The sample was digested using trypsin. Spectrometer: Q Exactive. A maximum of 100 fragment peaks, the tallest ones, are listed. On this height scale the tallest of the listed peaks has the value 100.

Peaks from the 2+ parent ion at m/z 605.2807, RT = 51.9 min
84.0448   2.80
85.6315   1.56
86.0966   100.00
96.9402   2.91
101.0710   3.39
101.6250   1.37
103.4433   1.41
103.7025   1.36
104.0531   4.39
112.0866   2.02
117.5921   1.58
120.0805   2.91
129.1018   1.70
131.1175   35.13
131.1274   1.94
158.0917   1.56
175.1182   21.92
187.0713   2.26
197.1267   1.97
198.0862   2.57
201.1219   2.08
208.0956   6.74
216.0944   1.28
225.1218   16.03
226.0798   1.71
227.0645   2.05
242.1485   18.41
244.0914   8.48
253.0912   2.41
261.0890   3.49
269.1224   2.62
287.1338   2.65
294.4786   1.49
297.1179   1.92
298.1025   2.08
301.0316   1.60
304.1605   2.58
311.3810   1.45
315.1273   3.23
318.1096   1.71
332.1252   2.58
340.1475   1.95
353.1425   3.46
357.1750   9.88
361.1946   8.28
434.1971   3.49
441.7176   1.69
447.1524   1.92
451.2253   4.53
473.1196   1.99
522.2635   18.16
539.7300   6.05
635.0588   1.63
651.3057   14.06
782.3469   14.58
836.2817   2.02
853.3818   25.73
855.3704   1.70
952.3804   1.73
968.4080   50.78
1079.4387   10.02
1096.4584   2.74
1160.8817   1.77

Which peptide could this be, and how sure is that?
1. LQDAMEAFER - very strong

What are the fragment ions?
y1 = 175.1182; y2 = 304.1605; y3 = 451.2253; y4 = 522.2635; y5 = 651.3057; y6 = 782.3469; y7 = 853.3818; y8 = 968.4080; y9 = 1096.4584; b2 = 242.1485; b3 = 357.1750; y1-NH3 = 158.0917; y2-NH3 = 287.1338; y3-NH3 = 434.1971; y9-NH3 = 1079.4387; y9-H2O²⁺ = 539.7300; b2-NH3 = 225.1218; b3-NH3 = 340.1475; internal DA = 187.0713; internal QD-CO = 216.0944; internal QD = 244.0914; internal ME = 261.0890; internal QDA = 315.1273; internal DAM = 318.1096; internal AME = 332.1252; internal DAME = 447.1524; E-H2O immonium = 84.0448; L/I immonium = 86.0966; Q immonium = 101.0710; M immonium = 104.0531; R-NH3 immonium = 112.0866; F immonium = 120.0805

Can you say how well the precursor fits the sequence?
A theoretical m/z of 605.2821 puts the error at -2.3 ppm.

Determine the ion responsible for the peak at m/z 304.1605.
That's y2 at m/z 304.1605, in other words the last 2 residues (ER), charge 1+.